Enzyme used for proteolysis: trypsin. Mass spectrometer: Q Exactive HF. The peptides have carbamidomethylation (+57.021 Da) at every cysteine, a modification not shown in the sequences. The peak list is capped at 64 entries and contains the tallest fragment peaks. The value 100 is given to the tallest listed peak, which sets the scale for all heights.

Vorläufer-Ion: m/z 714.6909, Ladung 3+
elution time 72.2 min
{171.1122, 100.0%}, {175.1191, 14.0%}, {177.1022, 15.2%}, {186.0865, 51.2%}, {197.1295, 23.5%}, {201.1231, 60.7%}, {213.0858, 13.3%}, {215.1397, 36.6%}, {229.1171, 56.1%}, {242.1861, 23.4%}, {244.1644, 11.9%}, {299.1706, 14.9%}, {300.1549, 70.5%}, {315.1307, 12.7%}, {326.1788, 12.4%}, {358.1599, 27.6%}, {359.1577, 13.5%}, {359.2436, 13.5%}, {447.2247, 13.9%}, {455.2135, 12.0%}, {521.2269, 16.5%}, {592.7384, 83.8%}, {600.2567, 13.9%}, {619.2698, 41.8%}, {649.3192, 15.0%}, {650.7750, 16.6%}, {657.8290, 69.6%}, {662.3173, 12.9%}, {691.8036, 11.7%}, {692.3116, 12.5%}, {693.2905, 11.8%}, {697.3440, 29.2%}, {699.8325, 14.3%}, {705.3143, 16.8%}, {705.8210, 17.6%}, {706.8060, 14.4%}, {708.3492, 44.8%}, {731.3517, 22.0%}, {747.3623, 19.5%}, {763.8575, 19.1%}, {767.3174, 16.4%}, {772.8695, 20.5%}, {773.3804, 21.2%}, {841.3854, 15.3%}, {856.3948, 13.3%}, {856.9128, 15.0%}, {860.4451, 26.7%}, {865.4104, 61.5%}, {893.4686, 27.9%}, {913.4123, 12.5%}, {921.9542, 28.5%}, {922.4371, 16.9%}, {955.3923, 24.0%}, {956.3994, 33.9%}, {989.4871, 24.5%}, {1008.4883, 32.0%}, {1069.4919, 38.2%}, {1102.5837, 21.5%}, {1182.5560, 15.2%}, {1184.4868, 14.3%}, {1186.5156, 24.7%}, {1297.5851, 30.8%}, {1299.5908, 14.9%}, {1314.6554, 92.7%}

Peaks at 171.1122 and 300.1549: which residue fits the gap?
That is a gap of 129.0427, so it matches glutamate (E) (residue mass 129.0426).

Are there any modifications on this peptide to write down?
None.

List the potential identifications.
AVEIGQETPDIELKGDNGEK 0.99

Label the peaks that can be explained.
171.1122 (b2); 1314.6554 (y12); 300.1549 (b3); 657.8290 (y12++); 865.4104 (y16++); 201.1231 (int(VE-CO)); 229.1171 (int(VE)); 186.0865 (int(GQ)); 708.3492 (y13++); 619.2698 (y6); 921.9542 (y17++); 358.1599 (int(DIE)); 860.4451 (y8); 989.4871 (y9); 242.1861 (int(LK)); 1102.5837 (y10); 772.8695 (y14++); 747.3623 (y7); 763.8575 (y14-H2O++); 649.3192 (y12-NH3++); 856.9128 (y16-NH3++); 299.1706 (int(IGQ)); 699.8325 (y13-NH3++); 447.2247 (y4); 359.1577 (int(QET)); 213.0858 (int(PD)); 856.3948 (y16-H2O++); 315.1307 (int(GQE)); 455.2135 (int(PDIE))

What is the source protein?
thioredoxin-dependent peroxiredoxin (BATR1942_01935, A0ABM5LUJ2), residues 2 to 21.

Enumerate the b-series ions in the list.
b2 and b3.

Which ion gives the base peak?
The ion b2 gives the peak at m/z 171.1122; it corresponds to the first 2 residues (AV), charge 1+.

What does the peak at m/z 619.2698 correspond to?
mz=619.2698; ion=y6; description=the last 6 residues (GDNGEK), charge 1+